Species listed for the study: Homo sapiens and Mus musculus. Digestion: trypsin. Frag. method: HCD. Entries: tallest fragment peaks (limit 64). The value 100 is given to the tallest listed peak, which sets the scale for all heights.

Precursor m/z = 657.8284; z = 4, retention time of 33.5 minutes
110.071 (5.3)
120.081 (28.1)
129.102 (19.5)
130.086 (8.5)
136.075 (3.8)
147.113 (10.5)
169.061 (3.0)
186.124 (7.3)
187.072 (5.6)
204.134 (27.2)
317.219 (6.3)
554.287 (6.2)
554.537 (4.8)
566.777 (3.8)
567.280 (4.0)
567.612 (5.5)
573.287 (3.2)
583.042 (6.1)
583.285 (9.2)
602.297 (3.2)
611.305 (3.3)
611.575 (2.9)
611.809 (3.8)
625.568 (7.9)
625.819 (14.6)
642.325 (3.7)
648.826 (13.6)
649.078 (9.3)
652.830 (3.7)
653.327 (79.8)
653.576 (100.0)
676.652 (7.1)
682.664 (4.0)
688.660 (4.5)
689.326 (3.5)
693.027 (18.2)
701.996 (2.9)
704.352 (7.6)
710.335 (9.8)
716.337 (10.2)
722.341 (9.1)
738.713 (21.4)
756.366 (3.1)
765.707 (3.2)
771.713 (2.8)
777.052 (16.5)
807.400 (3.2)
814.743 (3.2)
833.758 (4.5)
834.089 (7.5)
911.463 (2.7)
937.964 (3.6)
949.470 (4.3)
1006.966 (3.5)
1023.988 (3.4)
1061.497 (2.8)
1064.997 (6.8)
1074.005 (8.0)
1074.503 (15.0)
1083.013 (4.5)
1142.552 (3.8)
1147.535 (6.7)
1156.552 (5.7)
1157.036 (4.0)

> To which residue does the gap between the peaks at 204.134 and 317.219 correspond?
The two peaks differ by 113.085; this matches leucine or isoleucine (L/I), residue mass 113.084.

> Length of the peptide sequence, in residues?
The peptide is 25 residues long.

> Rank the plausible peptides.
1. EGIDHGVRGTQAPARGDQMSTFLGK (near certain, 99%)

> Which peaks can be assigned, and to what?
653.576 → precursor-NH3 4+
653.327 → precursor-H2O 4+
120.081 → imm. F
204.134 → y2
738.713 → y21 3+
129.102 → y1-H2O
693.027 → y20 3+
777.052 → y22 3+
1074.503 → b21-NH3 2+
625.819 → y24 4+ isotope
147.113 → y1
722.341 → b21 3+
130.086 → y1-NH3
1074.005 → b21-H2O 2+
625.568 → y24 4+
704.352 → y13 2+
834.089 → y24 3+ isotope
186.124 → y2-H2O
1147.535 → b22-H2O 2+
317.219 → y3
583.042 → y22 4+
1156.552 → b22 2+
187.072 → b2
110.071 → imm. H
688.660 → b20 3+
1083.013 → b21 2+
833.758 → y24 3+
567.280 → b11-NH3 2+
611.809 → y11-NH3 2+
566.777 → b11-H2O 2+
1023.988 → b20-NH3 2+
611.305 → b12 2+
814.743 → y23 3+
573.287 → b17 3+
602.297 → b12-H2O 2+
169.061 → b2-H2O
911.463 → y8